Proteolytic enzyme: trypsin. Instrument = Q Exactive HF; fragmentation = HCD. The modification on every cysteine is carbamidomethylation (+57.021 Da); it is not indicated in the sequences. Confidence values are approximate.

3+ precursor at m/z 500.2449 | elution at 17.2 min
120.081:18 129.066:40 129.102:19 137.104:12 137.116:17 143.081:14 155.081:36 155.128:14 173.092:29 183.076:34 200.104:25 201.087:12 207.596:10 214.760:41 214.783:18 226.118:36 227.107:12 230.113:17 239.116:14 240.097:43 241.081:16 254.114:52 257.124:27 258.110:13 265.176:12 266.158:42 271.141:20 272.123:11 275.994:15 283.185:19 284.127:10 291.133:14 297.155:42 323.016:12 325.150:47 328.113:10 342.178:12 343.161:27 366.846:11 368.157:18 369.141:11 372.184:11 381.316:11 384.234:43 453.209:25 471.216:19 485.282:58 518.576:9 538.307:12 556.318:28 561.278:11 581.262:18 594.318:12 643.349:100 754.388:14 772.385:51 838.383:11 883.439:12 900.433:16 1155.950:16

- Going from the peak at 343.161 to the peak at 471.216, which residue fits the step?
  The match is glutamine (Q): gap 128.055, residue mass 128.059.

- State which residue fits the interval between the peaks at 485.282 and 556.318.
  Gap of 71.036 observed, consistent with residue mass 71.037 for alanine (A).

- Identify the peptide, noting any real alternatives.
  #1 EAAAQQQESATTQK[Label:13C(6)15N(2)]	0.99

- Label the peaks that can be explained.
  137.116 -> y1-H2O, 143.081 -> int(AA), 155.128 -> y1, 173.092 -> a2, 183.076 -> b2-H2O, 200.104 -> int(AQ), 201.087 -> b2, 230.113 -> int(TQ), 240.097 -> int(QE-H2O), 254.114 -> b3-H2O, 257.124 -> int(QQ), 258.110 -> int(QE), 265.176 -> y2-H2O, 266.158 -> y2-NH3, 271.141 -> int(AAQ), 272.123 -> b3, 283.185 -> y2, 325.150 -> b4-H2O, 342.178 -> int(AAAQ), 343.161 -> b4, 384.234 -> y3, 453.209 -> b5-H2O, 471.216 -> b5, 485.282 -> y4, 538.307 -> y5-H2O, 556.318 -> y5, 581.262 -> b6-H2O, 643.349 -> y6, 754.388 -> y7-H2O, 772.385 -> y7, 838.383 -> b8-H2O, 883.439 -> y8-NH3

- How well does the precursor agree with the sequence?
  That is an error of -1.5 ppm, since the calculated m/z is 500.2456.

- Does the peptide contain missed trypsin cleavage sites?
  Count: 0.